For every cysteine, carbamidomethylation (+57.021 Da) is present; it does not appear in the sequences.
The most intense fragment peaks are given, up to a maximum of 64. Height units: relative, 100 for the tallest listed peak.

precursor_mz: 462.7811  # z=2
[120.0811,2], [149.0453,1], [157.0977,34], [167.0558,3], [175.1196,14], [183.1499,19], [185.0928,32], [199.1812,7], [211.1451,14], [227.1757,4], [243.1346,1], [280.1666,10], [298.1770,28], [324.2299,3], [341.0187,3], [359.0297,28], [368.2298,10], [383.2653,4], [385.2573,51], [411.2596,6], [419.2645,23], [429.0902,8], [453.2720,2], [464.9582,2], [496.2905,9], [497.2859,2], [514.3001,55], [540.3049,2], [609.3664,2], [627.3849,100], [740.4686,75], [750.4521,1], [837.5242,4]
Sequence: SPLLEPIR
Confidence in the match: 99%
Molecular formula: C42H73N11O12
Error: +3.9 ppm
Matched intensity: 90%
Taxon: Homo sapiens
Observed mass: 923.548 Da
Order not fixed by the main ion series: P6-I7
Marked peaks: 157.0977 -> a2, 175.1196 -> y1, 183.1499 -> internal PL-28, 185.0928 -> b2, 199.1812 -> internal LL-28, 211.1451 -> internal PL, 227.1757 -> internal LL, 243.1346 -> internal LE, 280.1666 -> b3-18, 298.1770 -> b3, 324.2299 -> internal PLL, 368.2298 -> y3-17, 383.2653 -> a4, 385.2573 -> y3, 411.2596 -> b4, 419.2645 -> y7^2, 453.2720 -> internal PLLE, 496.2905 -> y4-18, 514.3001 -> y4, 540.3049 -> b5, 627.3849 -> y5, 740.4686 -> y6, 837.5242 -> y7

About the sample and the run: This one is from Homo sapiens. Peptide fragmentation: HCD.